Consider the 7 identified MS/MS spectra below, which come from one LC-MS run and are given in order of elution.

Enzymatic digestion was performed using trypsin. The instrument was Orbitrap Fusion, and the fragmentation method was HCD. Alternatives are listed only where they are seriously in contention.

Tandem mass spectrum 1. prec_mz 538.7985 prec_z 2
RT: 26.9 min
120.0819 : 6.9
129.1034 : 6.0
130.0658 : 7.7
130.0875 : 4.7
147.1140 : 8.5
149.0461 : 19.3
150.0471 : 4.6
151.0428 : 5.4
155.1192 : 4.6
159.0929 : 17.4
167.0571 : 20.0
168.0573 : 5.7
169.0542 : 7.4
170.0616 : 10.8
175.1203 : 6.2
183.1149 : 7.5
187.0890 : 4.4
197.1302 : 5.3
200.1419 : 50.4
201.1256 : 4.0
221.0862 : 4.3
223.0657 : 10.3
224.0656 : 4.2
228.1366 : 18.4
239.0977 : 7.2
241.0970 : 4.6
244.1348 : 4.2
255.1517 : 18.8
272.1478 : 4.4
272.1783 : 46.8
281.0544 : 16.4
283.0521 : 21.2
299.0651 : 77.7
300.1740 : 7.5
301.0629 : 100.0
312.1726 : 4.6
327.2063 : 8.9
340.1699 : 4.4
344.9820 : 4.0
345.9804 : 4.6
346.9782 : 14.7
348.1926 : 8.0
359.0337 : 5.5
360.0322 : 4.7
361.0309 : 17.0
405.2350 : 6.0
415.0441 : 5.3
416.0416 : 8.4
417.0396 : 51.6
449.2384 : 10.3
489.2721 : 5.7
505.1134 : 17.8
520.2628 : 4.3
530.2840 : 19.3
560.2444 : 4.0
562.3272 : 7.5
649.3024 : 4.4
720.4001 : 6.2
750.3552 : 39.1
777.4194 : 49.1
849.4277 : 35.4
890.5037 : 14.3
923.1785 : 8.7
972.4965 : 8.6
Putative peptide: WLGGTLTNSK
Estimated probability: 0.99
Alternative assignments: none in contention
Mods: none | Formula: C48H77N13O15 | Calculated mass: 1075.5662 Da | Precursor mass error: +15.1 ppm | Matched intensity: 22% | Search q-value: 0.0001
Assigned peaks: {"y1-H2O": 129.1034, "y1-NH3": 130.0875, "y1": 147.1140, "imm(W)": 159.0929, "a2": 272.1783, "b2": 300.1740, "y3": 348.1926, "y4": 449.2384, "precursor-NH3 2+": 530.2840, "y5": 562.3272, "y7": 720.4001, "y8": 777.4194, "y9": 890.5037}
Probably mixed in: NLVTEDVMR, 2+, precursor 538.78. Ions: y1 175.1203, b2 228.1366, b3 327.2063, y3 405.2350, y4 520.2628, y5 649.3024, y6 750.3552, y7 849.4277

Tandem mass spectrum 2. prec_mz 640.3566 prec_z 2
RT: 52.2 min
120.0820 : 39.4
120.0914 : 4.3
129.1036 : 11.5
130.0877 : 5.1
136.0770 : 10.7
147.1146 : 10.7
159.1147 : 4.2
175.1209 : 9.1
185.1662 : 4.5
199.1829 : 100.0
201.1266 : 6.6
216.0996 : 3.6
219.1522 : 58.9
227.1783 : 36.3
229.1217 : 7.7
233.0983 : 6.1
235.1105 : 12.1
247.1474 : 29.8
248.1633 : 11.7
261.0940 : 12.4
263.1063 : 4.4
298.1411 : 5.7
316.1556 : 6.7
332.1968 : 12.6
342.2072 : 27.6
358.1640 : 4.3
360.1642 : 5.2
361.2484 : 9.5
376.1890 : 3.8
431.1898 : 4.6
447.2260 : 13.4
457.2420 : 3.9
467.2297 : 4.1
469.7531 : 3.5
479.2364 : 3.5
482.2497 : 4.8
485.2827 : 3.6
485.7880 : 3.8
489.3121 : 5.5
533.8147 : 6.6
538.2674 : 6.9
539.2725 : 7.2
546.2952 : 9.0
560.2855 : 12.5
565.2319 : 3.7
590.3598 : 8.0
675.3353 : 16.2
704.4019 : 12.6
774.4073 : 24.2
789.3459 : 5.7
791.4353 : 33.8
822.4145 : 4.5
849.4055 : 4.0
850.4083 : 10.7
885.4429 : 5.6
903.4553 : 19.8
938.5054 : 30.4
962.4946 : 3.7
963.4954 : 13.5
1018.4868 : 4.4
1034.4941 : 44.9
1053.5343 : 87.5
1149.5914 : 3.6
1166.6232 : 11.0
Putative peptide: LLDFSNTQITK
Estimated probability: 0.99
Alternative assignments: none in contention
Mods: none | Formula: C57H94N14O19 | Calculated mass: 1278.6820 Da | Precursor mass error: +13.0 ppm | Matched intensity: 56% | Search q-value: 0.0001
Assigned peaks: {"imm(F)": 120.0820, "y1-H2O": 129.1036, "y1-NH3": 130.0877, "y1": 147.1146, "a2": 199.1829, "internal LD-CO": 201.1266, "internal NT": 216.0996, "b2": 227.1783, "internal LD": 229.1217, "internal FS": 235.1105, "y2": 248.1633, "internal DF": 263.1063, "b3": 342.2072, "y3": 361.2484, "internal LDF": 376.1890, "y8 2+": 469.7531, "y4": 489.3121, "y5": 590.3598, "y6": 704.4019, "y7-NH3": 774.4073, "y7": 791.4353, "y8": 938.5054, "y9": 1053.5343, "y10-NH3": 1149.5914, "y10": 1166.6232}
Probably mixed in: FVMEVEVDGQK, 2+, precursor 640.82. Ions: b2 247.1474, y3 332.1968, y4 447.2260, y5 546.2952, y6 675.3353, y8 903.4553, y9 1034.4941

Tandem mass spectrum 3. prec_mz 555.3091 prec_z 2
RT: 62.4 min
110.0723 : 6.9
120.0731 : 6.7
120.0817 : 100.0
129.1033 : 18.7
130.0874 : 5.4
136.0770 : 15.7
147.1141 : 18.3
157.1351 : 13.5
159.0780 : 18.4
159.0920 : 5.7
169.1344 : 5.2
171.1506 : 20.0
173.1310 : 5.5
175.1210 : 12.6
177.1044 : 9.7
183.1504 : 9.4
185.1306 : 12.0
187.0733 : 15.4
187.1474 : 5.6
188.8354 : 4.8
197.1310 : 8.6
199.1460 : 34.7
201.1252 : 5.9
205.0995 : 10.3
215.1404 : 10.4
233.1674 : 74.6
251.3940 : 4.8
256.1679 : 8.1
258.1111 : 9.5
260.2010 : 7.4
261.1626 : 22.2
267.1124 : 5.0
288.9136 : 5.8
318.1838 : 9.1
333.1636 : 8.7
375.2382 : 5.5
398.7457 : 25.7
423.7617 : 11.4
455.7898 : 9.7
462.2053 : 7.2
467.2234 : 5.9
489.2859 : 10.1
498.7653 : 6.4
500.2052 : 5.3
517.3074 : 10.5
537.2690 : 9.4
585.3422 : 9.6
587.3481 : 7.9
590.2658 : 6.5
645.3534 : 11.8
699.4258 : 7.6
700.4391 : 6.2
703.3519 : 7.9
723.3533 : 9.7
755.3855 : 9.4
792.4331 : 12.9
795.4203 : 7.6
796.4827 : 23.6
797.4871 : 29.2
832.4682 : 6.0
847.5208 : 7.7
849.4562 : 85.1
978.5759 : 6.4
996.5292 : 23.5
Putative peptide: LFGFQEQIK
Estimated probability: 0.99
Alternative assignments: none in contention
Mods: none | Formula: C53H80N12O14 | Calculated mass: 1108.5917 Da | Precursor mass error: +10.8 ppm | Matched intensity: 47% | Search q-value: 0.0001
Assigned peaks: {"imm(F)": 120.0817, "y1-H2O": 129.1033, "y1-NH3": 130.0874, "y1": 147.1141, "internal FG-CO": 177.1044, "internal FG": 205.0995, "a2": 233.1674, "internal QE": 258.1111, "y2": 260.2010, "b2": 261.1626, "b3": 318.1838, "internal GFQE": 462.2053, "y8 2+": 498.7653, "y4": 517.3074, "y6": 792.4331, "y7": 849.4562, "y8": 996.5292}

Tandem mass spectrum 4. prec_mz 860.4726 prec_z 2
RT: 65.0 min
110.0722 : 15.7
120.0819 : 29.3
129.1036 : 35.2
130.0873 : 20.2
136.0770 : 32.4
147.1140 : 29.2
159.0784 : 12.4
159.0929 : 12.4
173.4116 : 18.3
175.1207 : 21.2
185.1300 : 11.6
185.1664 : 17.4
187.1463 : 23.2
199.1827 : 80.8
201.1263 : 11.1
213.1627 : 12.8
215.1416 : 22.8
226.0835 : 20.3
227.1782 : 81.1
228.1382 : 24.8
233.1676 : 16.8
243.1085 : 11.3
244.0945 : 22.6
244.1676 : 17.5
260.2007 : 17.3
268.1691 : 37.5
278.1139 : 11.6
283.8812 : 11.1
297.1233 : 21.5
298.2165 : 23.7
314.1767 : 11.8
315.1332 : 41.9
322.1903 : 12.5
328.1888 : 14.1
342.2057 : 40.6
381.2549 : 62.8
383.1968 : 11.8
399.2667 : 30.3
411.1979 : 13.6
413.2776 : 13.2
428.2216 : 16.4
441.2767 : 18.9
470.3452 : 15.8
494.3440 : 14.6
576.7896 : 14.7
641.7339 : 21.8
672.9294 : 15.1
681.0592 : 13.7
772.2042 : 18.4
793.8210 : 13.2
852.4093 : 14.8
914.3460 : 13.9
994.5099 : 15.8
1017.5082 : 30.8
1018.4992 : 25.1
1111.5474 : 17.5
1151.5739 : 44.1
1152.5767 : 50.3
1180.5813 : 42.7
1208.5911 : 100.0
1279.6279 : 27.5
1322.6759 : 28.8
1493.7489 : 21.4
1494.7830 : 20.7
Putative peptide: LIATIGPSSDNYEVLK
Estimated probability: 0.90
Alternative assignments: none in contention
Mods: none | Formula: C77H126N18O26 | Calculated mass: 1718.9091 Da | Precursor mass error: +12.5 ppm | Matched intensity: 45% | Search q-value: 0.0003
Assigned peaks: {"y1-H2O": 129.1036, "y1-NH3": 130.0873, "imm(Y)": 136.0770, "y1": 147.1140, "a2": 199.1827, "b2": 227.1782, "y2": 260.2007, "internal IGP": 268.1691, "b3": 298.2165, "internal EVL": 342.2057, "b4-H2O": 381.2549, "b4": 399.2667, "b5-H2O": 494.3440, "y10": 1151.5739, "y10 13C": 1152.5767, "y11": 1208.5911, "y14": 1493.7489}

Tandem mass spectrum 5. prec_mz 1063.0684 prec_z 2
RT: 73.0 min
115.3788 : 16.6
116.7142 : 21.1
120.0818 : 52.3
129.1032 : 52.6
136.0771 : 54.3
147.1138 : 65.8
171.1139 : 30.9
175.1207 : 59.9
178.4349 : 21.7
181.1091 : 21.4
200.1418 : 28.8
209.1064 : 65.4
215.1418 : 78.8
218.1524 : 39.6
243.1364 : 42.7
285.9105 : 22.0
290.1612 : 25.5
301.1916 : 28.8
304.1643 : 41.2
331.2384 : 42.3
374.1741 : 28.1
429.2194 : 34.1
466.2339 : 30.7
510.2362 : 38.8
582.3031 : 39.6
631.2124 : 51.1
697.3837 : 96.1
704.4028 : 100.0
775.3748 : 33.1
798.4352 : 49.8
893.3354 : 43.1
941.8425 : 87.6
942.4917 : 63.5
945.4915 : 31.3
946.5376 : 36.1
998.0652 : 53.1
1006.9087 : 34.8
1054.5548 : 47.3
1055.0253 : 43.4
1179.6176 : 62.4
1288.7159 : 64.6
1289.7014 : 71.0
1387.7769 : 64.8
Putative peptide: ELFGYQVNEVNKPEFLAK
Estimated probability: 0.90
Alternative assignments: none in contention
Mods: none | Formula: C99H149N23O29 | Calculated mass: 2124.0892 Da | Precursor mass error: +15.6 ppm | Matched intensity: 43% | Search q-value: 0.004
Assigned peaks: {"imm(F)": 120.0818, "y1-H2O": 129.1032, "imm(Y)": 136.0771, "y1": 147.1138, "y2-H2O": 200.1418, "a2": 215.1418, "y2": 218.1524, "b2": 243.1364, "y3": 331.2384, "internal PEF": 374.1741, "b4-H2O": 429.2194, "y6": 704.4028, "b16-H2O 2+": 945.4915, "y8": 946.5376, "precursor-NH3 2+": 1054.5548, "y11": 1288.7159, "y12": 1387.7769}

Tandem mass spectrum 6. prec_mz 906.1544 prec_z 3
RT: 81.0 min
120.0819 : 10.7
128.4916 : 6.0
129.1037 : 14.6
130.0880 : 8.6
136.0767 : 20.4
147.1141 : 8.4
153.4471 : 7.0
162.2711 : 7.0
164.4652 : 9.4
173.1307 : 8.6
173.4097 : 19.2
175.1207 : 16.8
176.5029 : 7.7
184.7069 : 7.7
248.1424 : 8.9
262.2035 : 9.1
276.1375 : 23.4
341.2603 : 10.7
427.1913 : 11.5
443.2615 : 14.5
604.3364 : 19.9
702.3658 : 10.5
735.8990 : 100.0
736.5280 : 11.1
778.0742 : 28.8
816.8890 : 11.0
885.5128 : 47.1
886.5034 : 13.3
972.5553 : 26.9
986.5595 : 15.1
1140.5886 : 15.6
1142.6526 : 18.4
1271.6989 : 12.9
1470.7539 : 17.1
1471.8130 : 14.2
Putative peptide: QFLGGTSKPDVDSIEGLSPAISIEQK
Estimated probability: 0.90
Alternative assignments: none in contention
Mods: none | Formula: C119H194N30O42 | Calculated mass: 2715.3967 Da | Precursor mass error: +16.4 ppm | Matched intensity: 39% | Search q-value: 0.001
Assigned peaks: {"imm(F)": 120.0819, "y1-H2O": 129.1037, "y1-NH3": 130.0880, "y1": 147.1141, "a2": 248.1424, "b2": 276.1375, "y8 2+": 443.2615, "y5": 604.3364, "y8": 885.5128, "y9": 972.5553, "y11": 1142.6526, "y12": 1271.6989, "y14": 1471.8130}

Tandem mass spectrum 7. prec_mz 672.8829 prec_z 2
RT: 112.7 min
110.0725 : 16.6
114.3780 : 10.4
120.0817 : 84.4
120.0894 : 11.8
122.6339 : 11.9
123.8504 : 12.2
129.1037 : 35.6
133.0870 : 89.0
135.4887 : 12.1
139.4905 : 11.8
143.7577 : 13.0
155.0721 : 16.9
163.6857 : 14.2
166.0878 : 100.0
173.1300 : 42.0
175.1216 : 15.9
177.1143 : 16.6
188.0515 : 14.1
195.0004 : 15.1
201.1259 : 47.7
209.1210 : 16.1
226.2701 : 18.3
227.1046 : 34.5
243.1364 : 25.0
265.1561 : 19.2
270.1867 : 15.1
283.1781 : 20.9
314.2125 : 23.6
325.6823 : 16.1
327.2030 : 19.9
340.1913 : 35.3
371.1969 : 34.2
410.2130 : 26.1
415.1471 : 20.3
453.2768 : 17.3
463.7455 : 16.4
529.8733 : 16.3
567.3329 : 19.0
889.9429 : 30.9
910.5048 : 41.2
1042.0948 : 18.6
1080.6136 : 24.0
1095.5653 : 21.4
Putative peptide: SLLEQPEILGVF
Estimated probability: 0.90
Alternative assignments: none in contention
Mods: none | Formula: C63H101N13O19 | Calculated mass: 1343.7337 Da | Precursor mass error: +13.1 ppm | Matched intensity: 43% | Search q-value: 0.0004
Assigned peaks: {"imm(F)": 120.0817, "y1": 166.0878, "a2": 173.1300, "b2": 201.1259, "y2": 265.1561, "internal LGV": 270.1867, "b3": 314.2125, "internal PEI": 340.1913, "internal LEQ": 371.1969, "internal PEIL": 453.2768, "b8": 910.5048, "b10": 1080.6136}